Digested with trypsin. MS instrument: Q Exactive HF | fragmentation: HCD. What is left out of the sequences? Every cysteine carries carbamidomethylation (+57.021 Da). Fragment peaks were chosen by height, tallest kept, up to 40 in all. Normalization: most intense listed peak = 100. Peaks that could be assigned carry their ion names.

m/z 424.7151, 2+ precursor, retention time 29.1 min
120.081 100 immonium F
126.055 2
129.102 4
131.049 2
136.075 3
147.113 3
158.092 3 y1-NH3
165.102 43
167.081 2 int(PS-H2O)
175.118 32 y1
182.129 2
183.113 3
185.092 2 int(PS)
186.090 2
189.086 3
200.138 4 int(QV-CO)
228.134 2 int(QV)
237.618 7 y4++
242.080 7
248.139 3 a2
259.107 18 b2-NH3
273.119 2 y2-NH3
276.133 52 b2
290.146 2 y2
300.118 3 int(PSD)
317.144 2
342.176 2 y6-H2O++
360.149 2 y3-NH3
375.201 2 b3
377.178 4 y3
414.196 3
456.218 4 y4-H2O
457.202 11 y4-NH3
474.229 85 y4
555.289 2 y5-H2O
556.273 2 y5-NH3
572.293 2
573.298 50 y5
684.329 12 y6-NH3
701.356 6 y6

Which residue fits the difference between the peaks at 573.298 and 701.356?
The gap amounts to 128.058; the matching residue is glutamine (Q) at residue mass 128.059.

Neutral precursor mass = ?
847.416 Da = 2 × (m/z − 1.00728).

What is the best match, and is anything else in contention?
FQVPSDR
Estimated confidence: 99%

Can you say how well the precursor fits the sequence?
From the calculated m/z, 424.7167, an error of -3.7 ppm follows.

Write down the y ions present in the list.
y1, y2, y3, y4, y5 and y6.

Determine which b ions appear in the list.
b2 and b3.